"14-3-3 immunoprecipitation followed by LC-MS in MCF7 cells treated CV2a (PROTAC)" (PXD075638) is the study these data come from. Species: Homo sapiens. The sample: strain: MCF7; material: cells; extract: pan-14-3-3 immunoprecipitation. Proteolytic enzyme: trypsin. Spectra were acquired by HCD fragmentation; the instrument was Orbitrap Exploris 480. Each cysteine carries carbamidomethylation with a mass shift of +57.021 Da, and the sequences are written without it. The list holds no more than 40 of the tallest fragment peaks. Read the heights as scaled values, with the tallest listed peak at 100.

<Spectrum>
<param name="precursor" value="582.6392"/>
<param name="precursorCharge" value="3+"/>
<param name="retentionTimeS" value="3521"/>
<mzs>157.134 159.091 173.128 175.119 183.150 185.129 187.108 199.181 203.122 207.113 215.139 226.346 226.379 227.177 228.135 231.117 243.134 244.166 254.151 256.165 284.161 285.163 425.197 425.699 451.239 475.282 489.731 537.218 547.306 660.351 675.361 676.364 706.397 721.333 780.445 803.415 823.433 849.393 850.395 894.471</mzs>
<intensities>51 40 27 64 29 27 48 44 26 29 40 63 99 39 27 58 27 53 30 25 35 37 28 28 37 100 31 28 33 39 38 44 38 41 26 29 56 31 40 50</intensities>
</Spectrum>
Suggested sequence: ILLESVCQQQSWVR (0.90)
Monoisotopic mass: 1744.8930 Da; Backbone bonds with an ion: 5 of 13; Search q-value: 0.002; From protein: Isoform 2 of Ras GTPase-activating protein nGAP (RASAL2, Q9UJF2-2); Location: 52-65; Species: Homo sapiens; Order not shown by the fragments: L3-Q8, S11-V13
What each peak is: y_1 at 175.119 | y_4 at 547.306 | y_5 at 675.361 | y_6 at 803.415 | b_2 at 227.177 | a_2 at 199.181 | imm(W) at 159.091